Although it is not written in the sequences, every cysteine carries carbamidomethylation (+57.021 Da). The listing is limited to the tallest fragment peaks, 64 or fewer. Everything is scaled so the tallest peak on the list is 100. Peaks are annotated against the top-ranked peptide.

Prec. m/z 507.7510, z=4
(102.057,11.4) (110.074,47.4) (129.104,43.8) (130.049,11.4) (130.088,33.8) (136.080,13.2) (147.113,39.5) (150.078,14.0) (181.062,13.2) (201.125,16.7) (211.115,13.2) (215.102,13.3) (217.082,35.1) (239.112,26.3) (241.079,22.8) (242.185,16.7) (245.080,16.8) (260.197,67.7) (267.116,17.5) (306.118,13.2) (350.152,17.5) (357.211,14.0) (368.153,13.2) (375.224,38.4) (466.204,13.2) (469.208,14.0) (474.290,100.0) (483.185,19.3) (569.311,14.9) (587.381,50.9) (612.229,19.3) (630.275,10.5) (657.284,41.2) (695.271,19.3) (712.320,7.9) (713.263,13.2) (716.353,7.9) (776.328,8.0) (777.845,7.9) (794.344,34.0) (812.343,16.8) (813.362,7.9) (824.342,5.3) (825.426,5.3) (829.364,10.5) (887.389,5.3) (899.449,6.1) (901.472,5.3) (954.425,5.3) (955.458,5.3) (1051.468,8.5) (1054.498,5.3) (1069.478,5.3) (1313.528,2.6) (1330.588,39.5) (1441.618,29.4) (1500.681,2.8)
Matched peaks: y1 +K (147.113); y2 +I (260.197); y3 +D (375.224); y4 +V (474.290); y5 +I (587.381); b2 +DE (245.080); b4 +TH (483.185); b5 +E (612.229); b6 +T (713.263); b7 +V (812.343); b9 +KE (1069.478); b11 +ED (1313.528); b11++ (657.284); b12 +Q (1441.618); b13++ +I (777.845); y1-H2O (129.104); y1-NH3 (130.088); y2-H2O (242.185); y3-H2O (357.211); b6-H2O (695.271); b7-H2O (794.344); b9-H2O (1051.468); a2 (217.082); internal TV (201.125); internal VD (215.102); internal THET (469.208); imm. H (110.074)
Match: DETHETVKEEDQIVDIK (99%)
Modified residues: none
Formula: C85H138N22O35
Calculated monoisotopic mass: 2026.9695 Da
Mass error: +2.7 ppm
Backbone bonds with an ion: 12 of 16
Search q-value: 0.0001
Neutral mass: 2026.975 Da
Stretches of unproven order: D1-E2, T3-H4, K8-E9, E10-D11

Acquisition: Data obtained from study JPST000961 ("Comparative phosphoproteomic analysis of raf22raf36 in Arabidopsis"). This sample is of Arabidopsis thaliana origin. Digestion was done with trypsin. Mass spectrometer: TripleTOF 5600.